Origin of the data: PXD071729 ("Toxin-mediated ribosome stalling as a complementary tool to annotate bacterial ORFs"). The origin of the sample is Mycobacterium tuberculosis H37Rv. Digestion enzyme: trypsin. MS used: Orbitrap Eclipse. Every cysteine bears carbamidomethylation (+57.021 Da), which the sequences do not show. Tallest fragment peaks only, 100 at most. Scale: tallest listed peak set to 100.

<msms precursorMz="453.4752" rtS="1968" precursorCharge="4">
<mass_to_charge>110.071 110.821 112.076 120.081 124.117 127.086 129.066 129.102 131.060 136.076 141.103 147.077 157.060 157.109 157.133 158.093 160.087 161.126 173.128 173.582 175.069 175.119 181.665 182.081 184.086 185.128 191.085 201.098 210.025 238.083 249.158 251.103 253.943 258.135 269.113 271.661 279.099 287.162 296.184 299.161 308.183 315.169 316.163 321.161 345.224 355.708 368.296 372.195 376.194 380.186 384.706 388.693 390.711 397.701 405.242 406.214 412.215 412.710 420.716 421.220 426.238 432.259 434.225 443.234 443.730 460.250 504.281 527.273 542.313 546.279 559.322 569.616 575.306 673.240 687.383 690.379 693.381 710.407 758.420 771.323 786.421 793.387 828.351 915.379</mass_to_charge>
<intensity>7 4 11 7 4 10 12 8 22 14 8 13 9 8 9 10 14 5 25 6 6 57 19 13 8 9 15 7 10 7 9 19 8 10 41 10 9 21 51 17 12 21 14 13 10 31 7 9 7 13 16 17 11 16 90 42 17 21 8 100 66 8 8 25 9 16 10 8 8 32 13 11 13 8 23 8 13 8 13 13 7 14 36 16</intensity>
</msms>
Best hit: SSGSARPDEDVPAPNRR (fairly high, 90%)
Monoisotopic mass: 1809.8718 Da | Precursor error: -0.1 ppm | Measured neutral mass: 1809.872 Da
Fragment assignments: 147.077 a2, 157.060 b2-H2O, 157.109 y1-H2O, 158.093 y1-NH3, 175.069 b2, 175.119 y1, 271.661 y4^2, 355.708 y6^2, 405.242 y7^2, 527.273 y9^2, 542.313 y4, 546.279 y15^3, 693.381 y6-NH3, 710.407 y6